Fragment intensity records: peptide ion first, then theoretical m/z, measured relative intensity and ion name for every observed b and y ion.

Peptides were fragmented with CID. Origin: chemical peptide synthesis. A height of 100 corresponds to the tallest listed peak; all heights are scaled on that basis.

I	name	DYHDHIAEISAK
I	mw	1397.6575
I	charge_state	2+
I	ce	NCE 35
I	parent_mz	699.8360
M/Z | INTENSITY [%] | annotation
---: | ---: | ---:
218.15 | 3 | y2
279.10 | 1 | b2
305.18 | 14 | y3
366.22 | 1 | y7++
391.17 | 1 | b6++
416.16 | 15 | b3
418.27 | 21 | y4
426.69 | 1 | b7++
434.75 | 2 | y8++
491.21 | 7 | b8++
492.26 | 3 | y9++
531.18 | 22 | b4
547.31 | 10 | y5
547.75 | 10 | b9++
560.79 | 53 | y10++
591.26 | 5 | b10++
618.35 | 32 | y6
626.78 | 3 | b11++
642.32 | 100 | y11++
668.24 | 15 | b5
731.43 | 19 | y7
781.33 | 18 | b6
852.36 | 8 | b7
868.49 | 48 | y8
981.41 | 24 | b8
983.52 | 47 | y9
1094.49 | 17 | b9
1120.57 | 5 | y10
1181.52 | 4 | b10
1252.56 | 4 | b11
1283.64 | 1 | y11
$$$$

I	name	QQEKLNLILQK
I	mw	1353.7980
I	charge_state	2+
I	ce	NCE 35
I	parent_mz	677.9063
M/Z | INTENSITY [%] | annotation
---: | ---: | ---:
257.12 | 9 | b2
275.17 | 22 | y2
314.18 | 2 | b5++
364.74 | 7 | y6++
371.20 | 11 | b6++
386.17 | 13 | b3
388.26 | 100 | y3
421.28 | 9 | y7++
427.74 | 7 | b7++
484.28 | 18 | b8++
485.33 | 17 | y8++
501.34 | 44 | y4
514.26 | 75 | b4
540.82 | 29 | b9++
613.88 | 92 | y10++
614.42 | 58 | y5
627.35 | 25 | b5
728.47 | 48 | y6
741.39 | 13 | b6
841.55 | 41 | y7
854.47 | 38 | b7
967.56 | 53 | b8
969.65 | 40 | y8
1080.64 | 24 | b9
1098.69 | 47 | y9
1208.70 | 35 | b10
1226.75 | 14 | y10
$$$$

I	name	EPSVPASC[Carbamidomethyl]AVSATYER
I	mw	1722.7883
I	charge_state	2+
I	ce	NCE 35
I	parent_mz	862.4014
M/Z | INTENSITY [%] | annotation
---: | ---: | ---:
304.16 | 1 | y2
314.13 | 1 | b3
413.20 | 4 | b4
448.73 | 1 | y8++
467.22 | 5 | y3
510.26 | 1 | b5
528.74 | 1 | y9++
568.27 | 13 | y4
572.26 | 1 | y10++
581.29 | 1 | b6
607.78 | 1 | y11++
639.31 | 8 | y5
656.30 | 82 | y12++
668.33 | 1 | b7
705.84 | 5 | y13++
726.34 | 37 | y6
749.35 | 2 | y14++
825.41 | 8 | y7
828.36 | 1 | b8
896.45 | 8 | y8
899.39 | 1 | b9
998.46 | 3 | b10
1056.48 | 11 | y9
1085.49 | 1 | b11
1143.51 | 19 | y10
1156.53 | 1 | b12
1214.55 | 3 | y11
1257.58 | 1 | b13
1311.60 | 100 | y12
1410.67 | 1 | y13
1420.64 | 1 | b14
1497.70 | 1 | y14
1549.68 | 1 | b15
1594.75 | 1 | y15
$$$$

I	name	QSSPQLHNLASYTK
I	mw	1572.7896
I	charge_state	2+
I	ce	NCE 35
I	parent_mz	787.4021
M/Z | INTENSITY [%] | annotation
---: | ---: | ---:
248.16 | 15 | y2
303.13 | 5 | b3
389.70 | 2 | b7++
398.71 | 5 | y7++
400.18 | 7 | b4
411.22 | 19 | y3
467.24 | 12 | y8++
498.26 | 45 | y4
503.26 | 8 | b9++
528.24 | 7 | b5
569.29 | 34 | y5
582.29 | 6 | b11++
636.34 | 72 | y11++
641.33 | 19 | b6
663.83 | 6 | b12++
679.86 | 100 | y12++
682.38 | 22 | y6
714.35 | 50 | b13++
723.37 | 62 | y13++
796.42 | 51 | y7
892.43 | 4 | b8
933.48 | 85 | y8
1005.51 | 15 | b9
1046.56 | 28 | y9
1076.55 | 30 | b10
1163.58 | 6 | b11
1174.62 | 9 | y10
1271.67 | 44 | y11
1326.64 | 6 | b12
1358.71 | 6 | y12
1427.69 | 9 | b13
1445.74 | 5 | y13
$$$$

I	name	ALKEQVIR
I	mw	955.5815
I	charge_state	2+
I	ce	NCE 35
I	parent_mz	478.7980
M/Z | INTENSITY [%] | annotation
---: | ---: | ---:
175.12 | 11 | y1
185.13 | 14 | b2
258.17 | 1 | y4++
285.67 | 1 | b5++
288.20 | 6 | y2
313.22 | 2 | b3
335.20 | 2 | b6++
386.74 | 100 | y6++
387.27 | 100 | y3
391.74 | 1 | b7++
442.27 | 14 | b4
443.28 | 22 | y7++
515.33 | 26 | y4
570.32 | 4 | b5
644.37 | 79 | y5
669.39 | 5 | b6
772.47 | 31 | y6
782.48 | 11 | b7
$$$$

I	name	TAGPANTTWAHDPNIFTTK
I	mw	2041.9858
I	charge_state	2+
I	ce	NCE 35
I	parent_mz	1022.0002
M/Z | INTENSITY [%] | annotation
---: | ---: | ---:
327.17 | 1 | b4
349.21 | 5 | y3
398.20 | 1 | b5
496.28 | 16 | y4
512.25 | 2 | b6
554.76 | 1 | b11++
609.36 | 3 | y5
612.28 | 1 | b12++
613.29 | 2 | b7
665.33 | 1 | y11++
714.34 | 1 | b8
717.82 | 1 | b14++
723.40 | 1 | y6
766.38 | 3 | y13++
774.37 | 3 | b15++
820.46 | 100 | y7
823.40 | 6 | y14++
847.90 | 2 | b16++
858.92 | 1 | y15++
898.42 | 4 | b17++
900.42 | 4 | b9
935.48 | 44 | y8
935.96 | 44 | y17++
948.95 | 3 | b18++
971.46 | 6 | b10
971.48 | 6 | y18++
1072.54 | 27 | y9
1108.52 | 13 | b11
1143.58 | 26 | y10
1223.54 | 70 | b12
1320.60 | 1 | b13
1329.66 | 16 | y11
1430.71 | 10 | y12
1434.64 | 3 | b14
1531.75 | 8 | y13
1547.72 | 12 | b15
1645.80 | 3 | y14
1694.79 | 6 | b16
1716.83 | 1 | y15
1795.84 | 1 | b17
1813.89 | 1 | y16
1870.91 | 1 | y17
$$$$

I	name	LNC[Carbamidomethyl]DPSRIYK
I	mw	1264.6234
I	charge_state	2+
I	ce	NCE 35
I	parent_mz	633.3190
M/Z | INTENSITY [%] | annotation
---: | ---: | ---:
228.13 | 8 | b2
310.18 | 6 | y2
333.70 | 1 | y5++
382.23 | 4 | y6++
388.16 | 5 | b3
422.19 | 2 | b7++
423.26 | 4 | y3
439.74 | 1 | y7++
478.73 | 2 | b8++
503.19 | 35 | b4
519.76 | 30 | y8++
560.27 | 5 | b9++
576.78 | 23 | y9++
579.36 | 4 | y4
666.39 | 3 | y5
687.28 | 1 | b6
763.45 | 100 | y6
843.38 | 8 | b7
878.47 | 11 | y7
956.46 | 18 | b8
1038.50 | 11 | y8
1119.53 | 21 | b9
1152.55 | 1 | y9
$$$$

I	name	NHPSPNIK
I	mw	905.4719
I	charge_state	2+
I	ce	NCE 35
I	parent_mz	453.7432
M/Z | INTENSITY [%] | annotation
---: | ---: | ---:
147.11 | 5 | y1
236.15 | 3 | y4++
252.11 | 59 | b2
260.20 | 2 | y2
267.13 | 16 | b5++
324.15 | 1 | b6++
328.19 | 1 | y6++
349.16 | 2 | b3
374.24 | 2 | y3
396.72 | 8 | y7++
436.19 | 20 | b4
471.29 | 2 | y4
533.25 | 1 | b5
558.32 | 3 | y5
647.29 | 5 | b6
655.38 | 100 | y6
760.37 | 5 | b7
792.44 | 1 | y7
$$$$

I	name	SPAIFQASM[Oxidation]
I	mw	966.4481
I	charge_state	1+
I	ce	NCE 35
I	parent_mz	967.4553
M/Z | INTENSITY [%] | annotation
---: | ---: | ---:
324.12 | 7 | y3
369.21 | 10 | b4
452.18 | 21 | y4
516.28 | 18 | b5
599.25 | 55 | y5
644.34 | 53 | b6
712.33 | 17 | y6
715.38 | 100 | b7
783.37 | 8 | y7
802.41 | 44 | b8
880.42 | 3 | y8
$$$$

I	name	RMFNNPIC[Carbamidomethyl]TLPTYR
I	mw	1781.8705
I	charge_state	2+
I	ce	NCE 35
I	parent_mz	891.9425
M/Z | INTENSITY [%] | annotation
---: | ---: | ---:
288.15 | 3 | b2
338.18 | 6 | y2
435.22 | 3 | b3
437.22 | 1 | b7++
439.23 | 3 | y3
512.27 | 1 | y8++
517.24 | 3 | b8++
536.28 | 32 | y4
549.26 | 12 | b4
560.79 | 4 | y9++
567.76 | 5 | b9++
624.30 | 2 | b10++
649.37 | 15 | y5
663.30 | 34 | b5
723.36 | 3 | b12++
748.37 | 2 | y12++
750.41 | 13 | y6
760.36 | 7 | b6
813.89 | 5 | y13++
873.44 | 69 | b7
910.45 | 15 | y7
1023.53 | 5 | y8
1033.47 | 12 | b8
1120.58 | 67 | y9
1134.52 | 19 | b9
1234.62 | 16 | y10
1247.60 | 100 | b10
1344.66 | 1 | b11
1348.67 | 8 | y11
1445.70 | 8 | b12
1495.74 | 13 | y12
1608.77 | 25 | b13
1626.78 | 25 | y13
$$$$

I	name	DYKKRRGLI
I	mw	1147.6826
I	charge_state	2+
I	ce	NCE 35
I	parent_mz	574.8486
M/Z | INTENSITY [%] | annotation
---: | ---: | ---:
245.19 | 1 | y2
268.15 | 1 | b4++
279.10 | 1 | b2
302.21 | 1 | y3
307.71 | 1 | y5++
346.20 | 1 | b5++
371.76 | 1 | y6++
407.19 | 1 | b3
424.25 | 2 | b6++
435.80 | 2 | y7++
452.76 | 3 | b7++
458.31 | 3 | y4
509.30 | 19 | b8++
517.34 | 100 | y8++
535.29 | 2 | b4
614.41 | 1 | y5
691.39 | 1 | b5
742.50 | 1 | y6
847.49 | 1 | b6
870.60 | 1 | y7
904.51 | 1 | b7
1017.60 | 1 | b8
1033.66 | 1 | y8
$$$$

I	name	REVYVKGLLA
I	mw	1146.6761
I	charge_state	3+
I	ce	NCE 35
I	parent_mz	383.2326
M/Z | INTENSITY [%] | annotation
---: | ---: | ---:
193.11 | 1 | b3++
203.14 | 2 | y2
251.17 | 1 | y5++
274.64 | 1 | b4++
286.15 | 2 | b2
300.71 | 1 | y6++
324.18 | 3 | b5++
373.24 | 1 | y4
388.23 | 1 | b6++
473.28 | 24 | b8++
496.29 | 1 | y9++
501.34 | 4 | y5
529.82 | 100 | b9++
548.28 | 5 | b4
600.41 | 2 | y6
647.35 | 15 | b5
763.47 | 1 | y7
775.45 | 1 | b6
832.47 | 1 | b7
945.55 | 1 | b8
$$$$

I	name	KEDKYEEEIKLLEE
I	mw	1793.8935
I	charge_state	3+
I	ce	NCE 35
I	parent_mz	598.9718
M/Z | INTENSITY [%] | annotation
---: | ---: | ---:
187.09 | 1 | b3++
251.14 | 1 | b4++
258.14 | 2 | b2
277.10 | 4 | y2
316.19 | 1 | y5++
332.67 | 5 | b5++
373.17 | 4 | b3
390.19 | 3 | y3
397.19 | 3 | b6++
437.25 | 1 | y7++
461.71 | 6 | b7++
501.27 | 6 | b4
501.77 | 6 | y8++
503.27 | 4 | y4
526.23 | 5 | b8++
566.29 | 2 | y9++
582.77 | 6 | b9++
631.37 | 15 | y5
646.82 | 6 | b10++
664.33 | 3 | b5
703.36 | 19 | b11++
711.87 | 5 | y11++
744.45 | 16 | y6
759.91 | 45 | b12++
769.39 | 17 | y12++
793.37 | 5 | b6
824.43 | 100 | b13++
833.91 | 30 | y13++
873.49 | 9 | y7
922.42 | 4 | b7
1002.54 | 6 | y8
1051.46 | 4 | b8
1131.58 | 1 | y9
1164.54 | 7 | b9
1292.64 | 1 | b10
1294.64 | 1 | y10
1405.72 | 1 | b11
1422.74 | 1 | y11
$$$$

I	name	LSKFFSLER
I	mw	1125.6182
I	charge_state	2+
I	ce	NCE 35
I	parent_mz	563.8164
M/Z | INTENSITY [%] | annotation
---: | ---: | ---:
175.12 | 3 | y1
201.12 | 2 | b2
252.64 | 1 | y4++
304.16 | 3 | y2
312.18 | 1 | b5++
326.18 | 1 | y5++
329.22 | 9 | b3
399.71 | 1 | y6++
412.24 | 1 | b7++
417.25 | 5 | y3
463.76 | 73 | y7++
476.29 | 29 | b4
504.28 | 22 | y4
507.27 | 37 | y8++
623.36 | 6 | b5
651.35 | 71 | y5
710.39 | 2 | b6
798.41 | 100 | y6
823.47 | 1 | b7
926.51 | 9 | y7
952.51 | 5 | b8
1013.54 | 2 | y8
$$$$